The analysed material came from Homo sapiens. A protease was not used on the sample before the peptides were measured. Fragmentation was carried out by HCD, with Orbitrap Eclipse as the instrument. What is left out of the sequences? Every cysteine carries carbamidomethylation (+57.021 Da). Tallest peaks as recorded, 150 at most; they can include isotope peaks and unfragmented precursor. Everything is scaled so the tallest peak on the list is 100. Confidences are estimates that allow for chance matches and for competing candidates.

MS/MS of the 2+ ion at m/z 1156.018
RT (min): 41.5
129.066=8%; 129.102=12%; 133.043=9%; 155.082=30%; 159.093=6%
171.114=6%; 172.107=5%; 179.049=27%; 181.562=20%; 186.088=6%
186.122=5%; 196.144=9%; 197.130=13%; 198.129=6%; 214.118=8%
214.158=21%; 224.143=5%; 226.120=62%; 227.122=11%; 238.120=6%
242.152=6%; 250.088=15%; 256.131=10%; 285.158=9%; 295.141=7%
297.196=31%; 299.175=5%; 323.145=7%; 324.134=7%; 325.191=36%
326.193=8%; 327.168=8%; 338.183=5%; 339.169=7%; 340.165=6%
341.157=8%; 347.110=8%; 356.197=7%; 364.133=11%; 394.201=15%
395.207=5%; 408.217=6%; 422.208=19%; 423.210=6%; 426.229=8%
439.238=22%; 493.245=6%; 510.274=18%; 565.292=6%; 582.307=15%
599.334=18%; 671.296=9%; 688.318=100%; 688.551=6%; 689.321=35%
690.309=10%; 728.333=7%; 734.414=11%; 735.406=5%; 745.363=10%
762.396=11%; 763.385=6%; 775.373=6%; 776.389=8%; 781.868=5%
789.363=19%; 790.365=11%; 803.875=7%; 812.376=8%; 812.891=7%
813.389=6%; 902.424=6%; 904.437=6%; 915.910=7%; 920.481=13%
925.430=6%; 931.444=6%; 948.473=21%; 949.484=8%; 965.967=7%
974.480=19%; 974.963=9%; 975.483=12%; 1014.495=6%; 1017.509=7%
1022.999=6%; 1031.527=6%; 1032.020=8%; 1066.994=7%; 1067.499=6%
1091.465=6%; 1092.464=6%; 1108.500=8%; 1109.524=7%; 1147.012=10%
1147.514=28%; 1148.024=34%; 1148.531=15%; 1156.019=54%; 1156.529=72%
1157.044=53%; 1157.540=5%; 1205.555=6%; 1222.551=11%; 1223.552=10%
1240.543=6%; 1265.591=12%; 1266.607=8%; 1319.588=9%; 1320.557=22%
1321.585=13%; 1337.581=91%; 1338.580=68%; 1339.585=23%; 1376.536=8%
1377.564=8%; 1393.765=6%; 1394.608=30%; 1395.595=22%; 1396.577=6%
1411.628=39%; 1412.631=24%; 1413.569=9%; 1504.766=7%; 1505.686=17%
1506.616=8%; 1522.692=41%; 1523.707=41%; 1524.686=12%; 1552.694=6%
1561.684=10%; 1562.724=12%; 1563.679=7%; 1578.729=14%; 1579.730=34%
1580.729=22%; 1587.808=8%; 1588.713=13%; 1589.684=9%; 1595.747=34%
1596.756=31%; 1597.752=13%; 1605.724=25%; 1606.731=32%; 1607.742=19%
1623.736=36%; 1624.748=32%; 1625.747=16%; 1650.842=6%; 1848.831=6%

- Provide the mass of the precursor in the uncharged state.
  2310.021 Da, the result of (m/z minus 1.00728) times 2.

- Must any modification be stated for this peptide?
  No modification to report.

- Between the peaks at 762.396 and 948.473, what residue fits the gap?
  Difference 186.077, in line with tryptophan (W) (residue mass 186.079).

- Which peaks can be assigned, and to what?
  129.07 int(GA), 133.04 imm. C(cam), 155.08 int(PG), 159.09 imm. W, 171.11 int(AV), 179.05 y1, 186.09 int(NA), 214.12 int(VN), 214.16 a2, 224.14 b2-H2O, 226.12 int(PGA), 227.12 int(PGA) isotope, 238.12 int(TPG-H2O), 242.15 b2, 250.09 y2, 256.13 int(TPG), 285.16 int(AVN), 325.19 int(PGAV), 326.19 int(PGAV) isotope, 327.17 int(TPGA), 338.18 b3-H2O, 339.17 b3-NH3, 347.11 y3-NH3, 356.20 b3, 364.13 y3, 510.27 int(PGAVNA), 582.31 b5-NH3, 599.33 b5, 671.30 y7-NH3, 688.32 y7, 689.32 y7 isotope, 745.36 b6-NH3, 762.40 b6, 789.36 y8, 790.37 y8 isotope, 803.88 b13-NH3²⁺, 812.38 b13²⁺, 915.91 b16-H2O²⁺, 920.48 a7, 931.44 b7-NH3, 948.47 b7, 949.48 b7 isotope, 965.97 b17-NH3²⁺, 974.48 y10, 975.48 y10 isotope, 1066.99 b19²⁺, 1067.50 b19²⁺ isotope, 1091.47 b8-NH3, 1092.46 b8-NH3 isotope, 1108.50 b8, 1147.01 prec-H2O²⁺, 1147.51 prec-NH3²⁺, 1148.02 prec-NH3²⁺ isotope, 1148.53 prec-NH3²⁺ 2nd isotope, 1222.55 b9, 1223.55 b9 isotope, 1319.59 b10-H2O, 1320.56 b10-NH3, 1337.58 b10, 1338.58 b10 isotope, 1339.59 b10 2nd isotope, 1377.56 b11-NH3, 1394.61 b11, 1505.69 b12-NH3, 1522.69 b12, 1523.71 b12 isotope, 1595.75 a13, 1596.76 a13 isotope, 1597.75 a13 2nd isotope, 1605.72 b13-H2O, 1606.73 b13-NH3, 1607.74 b13-NH3 isotope, 1623.74 b13, 1624.75 b13 isotope, 1625.75 b13 2nd isotope, 1848.83 b16

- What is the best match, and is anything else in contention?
  QINSRYWCNDGKTPGAVNAC
P(correct): 99%
Runners-up: none found

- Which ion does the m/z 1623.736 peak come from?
  m/z 1623.736 is due to b13, that is, the first 13 residues (QINSRYWCNDGKT), charge 1+.

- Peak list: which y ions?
  y1, y2, y3, y7, y8 and y10.

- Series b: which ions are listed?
  b2, b3, b5, b6, b7, b8, b9, b10, b11, b12, b13, b16 and b19.